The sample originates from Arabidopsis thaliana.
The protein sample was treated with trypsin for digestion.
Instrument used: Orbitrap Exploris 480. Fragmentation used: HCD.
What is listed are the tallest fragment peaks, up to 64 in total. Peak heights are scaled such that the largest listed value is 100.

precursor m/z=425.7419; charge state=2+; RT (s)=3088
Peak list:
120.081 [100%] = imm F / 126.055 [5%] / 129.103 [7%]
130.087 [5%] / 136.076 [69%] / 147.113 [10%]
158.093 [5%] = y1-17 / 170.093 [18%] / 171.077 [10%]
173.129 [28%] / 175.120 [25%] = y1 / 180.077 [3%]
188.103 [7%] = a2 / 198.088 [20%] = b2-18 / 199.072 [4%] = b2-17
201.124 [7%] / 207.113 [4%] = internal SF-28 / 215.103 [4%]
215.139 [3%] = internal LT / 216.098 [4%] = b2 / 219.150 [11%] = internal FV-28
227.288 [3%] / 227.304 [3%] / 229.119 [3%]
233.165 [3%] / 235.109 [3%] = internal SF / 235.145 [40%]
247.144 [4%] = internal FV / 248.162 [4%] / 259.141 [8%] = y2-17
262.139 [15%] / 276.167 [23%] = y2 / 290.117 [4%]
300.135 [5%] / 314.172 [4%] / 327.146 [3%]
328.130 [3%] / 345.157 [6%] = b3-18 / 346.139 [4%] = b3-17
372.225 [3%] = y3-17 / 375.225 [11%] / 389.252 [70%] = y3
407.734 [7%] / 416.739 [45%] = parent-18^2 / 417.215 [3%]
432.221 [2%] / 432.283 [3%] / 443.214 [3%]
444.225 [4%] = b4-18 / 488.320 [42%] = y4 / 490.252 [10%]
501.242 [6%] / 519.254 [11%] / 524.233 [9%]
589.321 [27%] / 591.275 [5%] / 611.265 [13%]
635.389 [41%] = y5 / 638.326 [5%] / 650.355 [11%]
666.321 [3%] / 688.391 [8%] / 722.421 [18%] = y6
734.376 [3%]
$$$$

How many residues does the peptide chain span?
7 amino acid residues.

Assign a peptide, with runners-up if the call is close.
QSFVLTR 0.99